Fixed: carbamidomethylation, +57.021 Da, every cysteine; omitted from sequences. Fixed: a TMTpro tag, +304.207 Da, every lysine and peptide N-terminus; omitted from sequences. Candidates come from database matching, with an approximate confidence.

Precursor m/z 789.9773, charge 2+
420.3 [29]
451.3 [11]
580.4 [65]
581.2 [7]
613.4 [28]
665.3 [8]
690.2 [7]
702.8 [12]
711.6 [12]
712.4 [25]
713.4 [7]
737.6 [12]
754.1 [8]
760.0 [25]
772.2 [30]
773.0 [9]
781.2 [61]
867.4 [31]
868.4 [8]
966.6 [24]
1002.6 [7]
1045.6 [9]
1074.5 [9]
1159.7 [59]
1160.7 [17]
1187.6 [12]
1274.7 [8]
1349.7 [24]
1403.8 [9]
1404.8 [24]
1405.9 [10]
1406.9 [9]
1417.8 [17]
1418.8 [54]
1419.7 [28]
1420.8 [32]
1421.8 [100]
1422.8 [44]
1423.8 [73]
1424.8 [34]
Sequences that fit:
  DNKPLVER (confidence 0.95)
Mods: only the fixed ones
Elemental formula: C57[13C]14H121N15[15N]4O20
Calculated mass: 1577.9386 Da
Bond coverage: 3 of 7
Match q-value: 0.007
From protein: Signal recognition particle subunit SRP68 (SRP68, Q9UHB9)
Location: 550-557
Protein's organism: Homo sapiens
Fragment matches: y(5) = 613.4, y(7) = 1159.7, y(7)++ = 580.4, b(1) = 420.3, b(3) = 966.6, b(7) = 1404.8, y(6) or b(4)-H2O = 1045.6, parent-H2O++ = 781.2, y(7) isotope = 1160.7, b(7) isotope = 1405.9

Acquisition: Species sampled: Homo sapiens. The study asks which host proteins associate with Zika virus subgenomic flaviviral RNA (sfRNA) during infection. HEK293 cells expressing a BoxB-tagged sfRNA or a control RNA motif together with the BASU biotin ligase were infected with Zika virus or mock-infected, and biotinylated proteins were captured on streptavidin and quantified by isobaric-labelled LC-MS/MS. Sample details: strain: HEK293; material: streptavidin pulldown of cell lysate; extract: biotinylated proteins (BASU proximity labelling, streptavidin enrichment); mixed conditions: ZIKV sfRNA-BoxB or control RNA motif, Zika virus or mock infection. The proteins were cleaved with trypsin. Spectra were acquired by CID fragmentation; the instrument was Q Exactive HF. The fragment scans are low resolution (about ±0.5 m/z).